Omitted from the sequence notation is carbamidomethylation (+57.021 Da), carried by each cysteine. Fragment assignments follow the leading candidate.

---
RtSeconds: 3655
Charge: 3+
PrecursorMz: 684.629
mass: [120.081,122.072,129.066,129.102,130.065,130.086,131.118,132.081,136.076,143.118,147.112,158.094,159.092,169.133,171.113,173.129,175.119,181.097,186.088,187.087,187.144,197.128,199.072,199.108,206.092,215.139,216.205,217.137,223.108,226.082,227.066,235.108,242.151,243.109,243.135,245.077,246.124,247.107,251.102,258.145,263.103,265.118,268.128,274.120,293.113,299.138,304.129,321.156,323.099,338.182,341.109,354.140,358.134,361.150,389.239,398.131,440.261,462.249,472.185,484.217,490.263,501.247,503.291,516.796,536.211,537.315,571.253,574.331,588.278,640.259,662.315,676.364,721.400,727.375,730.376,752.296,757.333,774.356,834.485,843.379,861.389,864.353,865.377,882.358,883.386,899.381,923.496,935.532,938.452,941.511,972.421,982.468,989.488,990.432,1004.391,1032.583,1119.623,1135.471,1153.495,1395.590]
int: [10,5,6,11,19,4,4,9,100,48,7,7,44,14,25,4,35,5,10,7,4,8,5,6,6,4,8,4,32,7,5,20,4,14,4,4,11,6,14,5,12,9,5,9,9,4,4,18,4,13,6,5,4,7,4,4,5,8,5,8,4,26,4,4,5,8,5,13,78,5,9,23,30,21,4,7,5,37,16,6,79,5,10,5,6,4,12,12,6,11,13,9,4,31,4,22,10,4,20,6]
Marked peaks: 175.119: y1, 338.182: y2, 501.247: y3, 588.278: y4, 774.356: y5, 861.389: y6, 990.432: y7, 1153.495: y8, 1395.590: y11, 171.113: b2, 899.381: b9, 158.094: y1-NH3, 321.156: y2-NH3, 484.217: y3-NH3, 571.253: y4-NH3, 757.333: y5-NH3, 843.379: y6-H2O, 972.421: y7-H2O, 640.259: b6-NH3, 882.358: b9-NH3, 143.118: a2, 186.088: internal-QG, 215.139: internal-LE-CO, 223.108: internal-SY-CO, 227.066: internal-ED-H2O, 243.109: internal-NQ, 243.135: internal-LE, 245.077: internal-ED, 246.124: internal-SW-CO, 251.102: internal-SY, 265.118: internal-YE-CO, 274.120: internal-SW, 293.113: internal-YE, 358.134: internal-DNQ, 361.150: internal-SWS, 136.076: imm. Y, 159.092: imm. W
Leading candidate: GLEDNQGGQYESWSYYR
Estimated probability: 99%
Mods: none
Theoretical neutral mass: 2050.8657 Da
Matched intensity: 59%
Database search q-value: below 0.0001
Protein: DnaJ homolog subfamily C member 10 (Dnajc10, Q9DC23)
Position in protein: 103-119
Species: Mus musculus
Precursor neutral mass: 2050.865 Da
Stretches of unproven order: G1-L2, E3-Q6, G7-Q9

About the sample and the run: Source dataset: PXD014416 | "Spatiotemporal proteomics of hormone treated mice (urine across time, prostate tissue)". This one is from Mus musculus. The sample: material: prostate; treatment: untreated; time: 8 weeks. The peptides result from digestion with trypsin. Instrument = Q Exactive; fragmentation = HCD.